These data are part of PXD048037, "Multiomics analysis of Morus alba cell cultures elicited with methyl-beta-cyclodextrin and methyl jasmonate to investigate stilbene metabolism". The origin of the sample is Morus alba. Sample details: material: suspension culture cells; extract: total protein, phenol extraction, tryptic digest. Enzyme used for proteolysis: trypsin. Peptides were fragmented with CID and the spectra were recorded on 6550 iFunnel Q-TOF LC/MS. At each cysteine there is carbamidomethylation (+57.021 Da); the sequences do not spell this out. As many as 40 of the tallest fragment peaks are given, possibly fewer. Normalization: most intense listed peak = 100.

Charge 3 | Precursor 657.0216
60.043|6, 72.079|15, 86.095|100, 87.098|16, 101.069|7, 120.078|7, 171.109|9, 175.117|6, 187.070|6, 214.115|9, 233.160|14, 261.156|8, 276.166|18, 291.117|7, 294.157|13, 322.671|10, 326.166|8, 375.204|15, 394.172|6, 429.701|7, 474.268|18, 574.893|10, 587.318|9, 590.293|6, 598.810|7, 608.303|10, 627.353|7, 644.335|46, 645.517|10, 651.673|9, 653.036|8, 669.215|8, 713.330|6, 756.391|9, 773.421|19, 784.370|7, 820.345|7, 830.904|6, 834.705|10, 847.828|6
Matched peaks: 72.079 = immonium V | 86.095 = immonium L/I | 87.098 = immonium L/I M+1 | 175.117 = y1 | 187.070 = GE internal | 261.156 = b2 | 276.166 = y2 | 294.157 = y5++ | 322.671 = y6++ | 375.204 = b3 | 474.268 = b4 | 587.318 = y5 | 590.293 = y11-NH3++ | 598.810 = y11++ | 627.353 = b6-NH3 | 644.335 = y6 | 756.391 = b7-NH3 | 773.421 = b7
Suggested sequence: IFNVLGEPIDNLGPVDTR [90%]
Molecular formula: C88H141N23O28 | Precursor mass error: +5.7 ppm | Backbone bonds with an ion: 8 of 17 | Measured neutral mass: 1968.043 Da